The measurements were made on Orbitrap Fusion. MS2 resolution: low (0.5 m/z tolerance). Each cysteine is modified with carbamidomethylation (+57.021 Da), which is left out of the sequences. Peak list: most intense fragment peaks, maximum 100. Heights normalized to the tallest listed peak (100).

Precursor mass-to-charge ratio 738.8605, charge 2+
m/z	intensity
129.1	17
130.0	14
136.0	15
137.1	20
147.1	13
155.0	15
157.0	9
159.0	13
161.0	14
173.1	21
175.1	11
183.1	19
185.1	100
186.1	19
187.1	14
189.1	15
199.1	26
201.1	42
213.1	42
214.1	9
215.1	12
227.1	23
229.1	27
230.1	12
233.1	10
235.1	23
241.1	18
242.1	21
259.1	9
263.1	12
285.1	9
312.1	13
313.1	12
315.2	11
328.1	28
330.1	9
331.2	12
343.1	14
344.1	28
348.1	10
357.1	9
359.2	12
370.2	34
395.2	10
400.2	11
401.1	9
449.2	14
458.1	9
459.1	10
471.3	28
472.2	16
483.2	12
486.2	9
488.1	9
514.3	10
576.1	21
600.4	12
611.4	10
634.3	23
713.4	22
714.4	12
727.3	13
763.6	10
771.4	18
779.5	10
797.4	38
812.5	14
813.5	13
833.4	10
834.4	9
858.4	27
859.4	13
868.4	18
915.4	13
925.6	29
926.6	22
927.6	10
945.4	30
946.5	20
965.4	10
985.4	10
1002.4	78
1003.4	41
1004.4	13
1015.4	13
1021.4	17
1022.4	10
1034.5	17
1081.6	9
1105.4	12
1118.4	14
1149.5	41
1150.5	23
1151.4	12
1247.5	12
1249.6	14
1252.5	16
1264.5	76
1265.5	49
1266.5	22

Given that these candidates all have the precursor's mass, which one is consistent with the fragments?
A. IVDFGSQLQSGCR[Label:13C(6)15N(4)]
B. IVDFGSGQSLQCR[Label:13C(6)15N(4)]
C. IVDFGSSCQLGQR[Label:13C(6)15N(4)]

Option C: IVDFGSSCQLGQR[Label:13C(6)15N(4)]. Per candidate, the matched b and y ions number 8 for A, 10 for B and 13 for C.

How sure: 99%
Peak labels:
  185.1 y_1 or a_2
  1002.4 y_9
  1264.5 y_11
  1265.5 y_11 M+1
  213.1 b_2
  1003.4 y_9 M+1
  1149.5 y_10
  370.2 y_3
  945.4 y_8
  328.1 b_3
  858.4 y_7
  1150.5 y_10 M+1
  946.5 y_8 M+1
  771.4 y_6
  859.4 y_7 M+1
  483.2 y_4
  313.1 y_2
  611.4 y_5
  985.4 y_9-NH3
  514.3 b_5-H2O